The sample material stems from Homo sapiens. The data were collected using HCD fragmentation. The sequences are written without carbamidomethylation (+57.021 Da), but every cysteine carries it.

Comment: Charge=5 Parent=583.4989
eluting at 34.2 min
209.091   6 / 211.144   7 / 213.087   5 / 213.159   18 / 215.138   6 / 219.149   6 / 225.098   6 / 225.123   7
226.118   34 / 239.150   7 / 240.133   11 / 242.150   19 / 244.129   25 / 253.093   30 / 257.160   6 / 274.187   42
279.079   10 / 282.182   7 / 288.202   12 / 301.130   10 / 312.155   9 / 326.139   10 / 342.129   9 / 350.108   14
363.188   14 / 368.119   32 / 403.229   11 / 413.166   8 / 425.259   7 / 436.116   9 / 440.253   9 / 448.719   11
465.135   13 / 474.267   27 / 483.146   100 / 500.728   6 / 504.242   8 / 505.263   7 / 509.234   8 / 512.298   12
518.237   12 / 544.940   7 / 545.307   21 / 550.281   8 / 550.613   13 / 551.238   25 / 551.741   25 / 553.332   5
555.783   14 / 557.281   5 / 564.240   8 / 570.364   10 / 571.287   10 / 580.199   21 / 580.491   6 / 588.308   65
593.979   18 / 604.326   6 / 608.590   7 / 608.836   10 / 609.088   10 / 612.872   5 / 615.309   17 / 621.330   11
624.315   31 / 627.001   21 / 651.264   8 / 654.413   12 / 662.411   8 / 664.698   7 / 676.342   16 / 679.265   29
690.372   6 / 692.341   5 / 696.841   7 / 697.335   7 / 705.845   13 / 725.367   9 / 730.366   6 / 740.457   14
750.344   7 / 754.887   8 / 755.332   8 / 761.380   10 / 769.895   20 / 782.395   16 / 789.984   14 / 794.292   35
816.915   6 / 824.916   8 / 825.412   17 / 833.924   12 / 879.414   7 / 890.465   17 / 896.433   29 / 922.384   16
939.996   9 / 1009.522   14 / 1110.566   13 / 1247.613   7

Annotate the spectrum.
274.19 -> y2 +VR | 403.23 -> y3 +E | 474.27 -> y4 +A | 588.31 -> y5 +N | 725.37 -> y6 +H | 363.19 -> y6++ | 782.40 -> y7 +G | 896.43 -> y8 +N | 448.72 -> y8++ | 1009.52 -> y9 +I | 505.26 -> y9++ | 1110.57 -> y10 +T | 555.78 -> y10++ | 705.85 -> y12++ +YH | 769.90 -> y13++ +K | 890.47 -> y15++ +LQ | 593.98 -> y15+++ | 940.00 -> y16++ +V | 627.00 -> y16+++ | 664.70 -> y17+++ +I | 368.12 -> b3 +DDH | 483.15 -> b4 +D | 580.20 -> b5 +P | 679.27 -> b6 +V | 794.29 -> b7 +D | 922.38 -> b8 +K | 518.24 -> b9++ +I | 1247.61 -> b11 +VL | 624.32 -> b11++ | 833.92 -> b14++ +QKY | 730.37 -> b19+++ | 257.16 -> y2-NH3 | 571.29 -> y5-NH3 | 879.41 -> y8-NH3 | 696.84 -> y12-H2O++ | 697.34 -> y12-NH3++ | 761.38 -> y13-NH3++ | 350.11 -> b3-H2O | 465.14 -> b4-H2O | 509.23 -> b9-H2O++ | 615.31 -> b11-H2O++ | 824.92 -> b14-H2O++ | 825.41 -> b14-NH3++ | 213.09 -> internal-DP | 213.16 -> internal-IV | 215.14 -> internal-TI | 225.10 -> internal-DH-CO | 242.15 -> internal-LQ | 244.13 -> internal-DK | 253.09 -> internal-DH | 301.13 -> internal-YH | 312.16 -> internal-DPV | 440.25 -> internal-PVDK | 553.33 -> internal-PVDKI | 557.28 -> internal-QKYH

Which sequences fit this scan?
DDHDPVDKIVLQKYHTINGHNAEVR
How sure: 99%

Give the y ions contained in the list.
y2, y3, y4, y5, y6, y7, y8, y9, y10, y12, y13, y15, y16 and y17.